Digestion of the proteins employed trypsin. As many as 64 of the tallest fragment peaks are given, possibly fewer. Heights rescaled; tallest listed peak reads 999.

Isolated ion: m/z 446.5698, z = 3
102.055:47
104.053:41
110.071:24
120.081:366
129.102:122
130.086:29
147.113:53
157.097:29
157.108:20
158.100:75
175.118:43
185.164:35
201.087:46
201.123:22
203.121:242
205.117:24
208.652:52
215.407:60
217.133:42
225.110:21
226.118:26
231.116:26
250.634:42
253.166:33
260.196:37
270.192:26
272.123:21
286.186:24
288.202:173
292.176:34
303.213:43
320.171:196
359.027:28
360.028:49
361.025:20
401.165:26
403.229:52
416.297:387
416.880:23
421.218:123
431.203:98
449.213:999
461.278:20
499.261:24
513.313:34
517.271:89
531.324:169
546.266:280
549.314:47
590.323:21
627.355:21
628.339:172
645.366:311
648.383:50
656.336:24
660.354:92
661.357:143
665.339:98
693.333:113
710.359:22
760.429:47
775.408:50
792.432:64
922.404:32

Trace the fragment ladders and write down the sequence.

Precursor m/z 446.5698 at 3+ works out to 1336.688 Da neutral mass.

Stepping through the y ions from the C-terminus, beginning from water plus a proton (19.018):
y1 147.113: +128.095 = K
y2 303.213: +156.100 = R
y3 416.297: +113.084 = L/I
y4 531.324: +115.027 = D
y5 645.366: +114.042 = N
y6 792.432: +147.066 = F
Last y -> MH+ (whole peptide): 545.26 = a gap, left open

b ladder, starting at 1.007 for a proton, read from the N-terminus:
b2 320.171: +319.164 = a gap that could be R + Y
b3 449.213: +129.042 = E
b4 546.266: +97.053 = P
b5 693.333: +147.067 = F
b7 922.404: +229.071 = a gap that could be D + N
Remaining mass between the last b ion and MH+ - H2O: 397.28 = a gap, left open

What the steps support is [319.164 Da]EPFNDLRK; they leave the rest open. L stands for leucine or isoleucine, which have the same mass.

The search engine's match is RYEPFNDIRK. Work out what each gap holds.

319.164: RY, 319.164 by calculation
Its calculated mass is 1336.689 Da, and the precursor gives 1336.688.

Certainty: 99%
Explained peaks:
m/z 102.055: imm(E)
m/z 120.081: imm(F)
m/z 129.102: y1-18
m/z 130.086: y1-17
m/z 147.113: y1
m/z 208.652: y3^2
m/z 225.110: b3^2
m/z 270.192: internal IR
m/z 286.186: y2-17
m/z 292.176: a2
m/z 303.213: y2
m/z 320.171: b2
m/z 416.297: y3
m/z 421.218: a3
m/z 431.203: b3-18
m/z 449.213: b3
m/z 499.261: internal NDIR
m/z 513.313: y4-18
m/z 531.324: y4
m/z 546.266: b4
m/z 627.355: y5-18
m/z 628.339: y5-17
m/z 645.366: y5
m/z 665.339: a5
m/z 693.333: b5
m/z 775.408: y6-17
m/z 792.432: y6
m/z 922.404: b7